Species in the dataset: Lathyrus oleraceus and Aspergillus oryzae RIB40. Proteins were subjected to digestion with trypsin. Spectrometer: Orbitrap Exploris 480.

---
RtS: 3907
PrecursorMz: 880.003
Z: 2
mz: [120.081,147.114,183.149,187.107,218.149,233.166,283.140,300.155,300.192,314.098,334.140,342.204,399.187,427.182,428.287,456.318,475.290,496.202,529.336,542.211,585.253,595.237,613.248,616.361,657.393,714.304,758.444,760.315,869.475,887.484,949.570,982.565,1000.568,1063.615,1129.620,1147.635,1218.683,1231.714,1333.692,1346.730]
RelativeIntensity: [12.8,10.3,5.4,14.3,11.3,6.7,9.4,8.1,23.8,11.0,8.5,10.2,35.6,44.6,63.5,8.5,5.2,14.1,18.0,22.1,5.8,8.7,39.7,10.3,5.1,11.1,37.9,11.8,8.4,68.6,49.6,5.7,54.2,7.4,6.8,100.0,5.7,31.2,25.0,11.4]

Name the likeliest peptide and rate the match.
SVIIDPANPPEVAPVLK
Match confidence: 99%
Other contenders: nothing close

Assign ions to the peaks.
147.114 y1
456.318 y4
949.570 y9
475.290 y9^2
1063.615 y10
1231.714 y12
616.361 y12^2
1346.730 y13
187.107 b2
300.192 b3
283.140 internal-PAN
300.155 internal-EVA
342.204 internal-IID

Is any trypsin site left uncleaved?
Zero missed sites.